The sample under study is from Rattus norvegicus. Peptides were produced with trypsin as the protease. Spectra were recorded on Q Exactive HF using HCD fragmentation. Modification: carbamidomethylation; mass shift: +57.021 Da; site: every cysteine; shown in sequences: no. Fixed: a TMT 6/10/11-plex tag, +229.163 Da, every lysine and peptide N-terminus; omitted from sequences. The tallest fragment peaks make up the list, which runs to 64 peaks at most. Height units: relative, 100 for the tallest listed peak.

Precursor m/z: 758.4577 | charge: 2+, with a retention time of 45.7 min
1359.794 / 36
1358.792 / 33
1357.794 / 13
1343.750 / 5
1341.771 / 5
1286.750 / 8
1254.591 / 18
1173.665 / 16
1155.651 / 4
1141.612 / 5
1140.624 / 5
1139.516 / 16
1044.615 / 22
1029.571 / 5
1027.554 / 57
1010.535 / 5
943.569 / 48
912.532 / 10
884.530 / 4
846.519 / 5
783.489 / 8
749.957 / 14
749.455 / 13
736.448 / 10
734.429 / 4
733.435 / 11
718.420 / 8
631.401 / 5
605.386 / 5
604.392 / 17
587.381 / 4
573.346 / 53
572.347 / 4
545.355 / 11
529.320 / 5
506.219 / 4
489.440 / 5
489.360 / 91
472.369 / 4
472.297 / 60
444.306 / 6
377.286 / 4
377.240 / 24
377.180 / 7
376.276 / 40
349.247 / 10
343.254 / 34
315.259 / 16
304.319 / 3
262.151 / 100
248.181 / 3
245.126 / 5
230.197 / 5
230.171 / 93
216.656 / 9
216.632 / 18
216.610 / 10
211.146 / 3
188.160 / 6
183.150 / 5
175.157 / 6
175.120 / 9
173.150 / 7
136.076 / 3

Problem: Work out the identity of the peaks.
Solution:
y1 376.28
y2 489.36
y3 604.39
y4 733.44
y5 846.52
y6 943.57
y7 1044.62
y8 1173.67
b1 343.25
b2 472.30
b3 573.35
b5 783.49
b6 912.53
b7 1027.55
b8 1140.62
y8-H2O 1155.65
a1 315.26
a2 444.31
a3 545.36
a6 884.53
p-H2O 2+ 749.46
internal PL-CO 183.15
internal PL 211.15
cleaved tag 230.17
p-H2O 2+ iso1 749.96

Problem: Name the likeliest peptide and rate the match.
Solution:
  LETPLEDIK [almost certain]

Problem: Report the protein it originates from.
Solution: Interferon gamma inducible protein, isoform CRA_a (Ifi47, A6HDU9), residues 351 to 359.

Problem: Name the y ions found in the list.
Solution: y1, y2, y3, y4, y5, y6, y7 and y8.

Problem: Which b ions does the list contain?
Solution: b1, b2, b3, b5, b6, b7 and b8.